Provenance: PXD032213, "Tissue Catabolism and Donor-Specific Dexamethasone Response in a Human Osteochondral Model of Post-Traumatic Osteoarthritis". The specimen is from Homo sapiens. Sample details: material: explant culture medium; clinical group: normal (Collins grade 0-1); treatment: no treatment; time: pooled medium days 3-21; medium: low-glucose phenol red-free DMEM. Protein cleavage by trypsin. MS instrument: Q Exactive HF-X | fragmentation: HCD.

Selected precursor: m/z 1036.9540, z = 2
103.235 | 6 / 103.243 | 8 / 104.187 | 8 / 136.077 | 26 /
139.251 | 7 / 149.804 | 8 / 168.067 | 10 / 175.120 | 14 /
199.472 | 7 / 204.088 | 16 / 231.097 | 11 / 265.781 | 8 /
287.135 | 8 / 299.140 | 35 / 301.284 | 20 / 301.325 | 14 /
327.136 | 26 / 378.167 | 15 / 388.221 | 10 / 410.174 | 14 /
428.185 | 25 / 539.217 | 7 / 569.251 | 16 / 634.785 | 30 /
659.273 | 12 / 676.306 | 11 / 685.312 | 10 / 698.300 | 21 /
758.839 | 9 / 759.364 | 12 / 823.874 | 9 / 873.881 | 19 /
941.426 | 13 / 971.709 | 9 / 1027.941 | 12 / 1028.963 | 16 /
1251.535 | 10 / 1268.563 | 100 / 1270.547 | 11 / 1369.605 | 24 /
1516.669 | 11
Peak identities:
175.120,y1+ +R
569.251,y4+ +YAC(+57.02)
698.300,y5+ +E
941.426,y7+ +KD
1268.563,y10+ +PTE
634.785,y10++
1369.605,y11+ +T
685.312,y11++
1516.669,y12+ +F
758.839,y12++
873.881,y14++ +TE
327.136,b2+ +YY
428.185,b3+ +T
1251.535,y10-NH3+
676.306,y11-H2O++
410.174,b3-H2O+
539.217,b4-H2O+
299.140,a2+
1027.941,p-H2O++
231.097,int TE
378.167,int TEF
136.077,immonium Y
Ranking:
* YYTEFTPTEKDEYAC(+57.02)R	secure
PTMs: carbamidomethylation on C15
Monoisotopic mass: 2071.8833 Da
Error: +4.9 ppm
Explained intensity: 70%
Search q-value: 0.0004
Protein: Beta-2-microglobulin (B2M, P61769)
Location: 86-101
Order not shown by the fragments: P7-E9, K10-D11, Y13-C15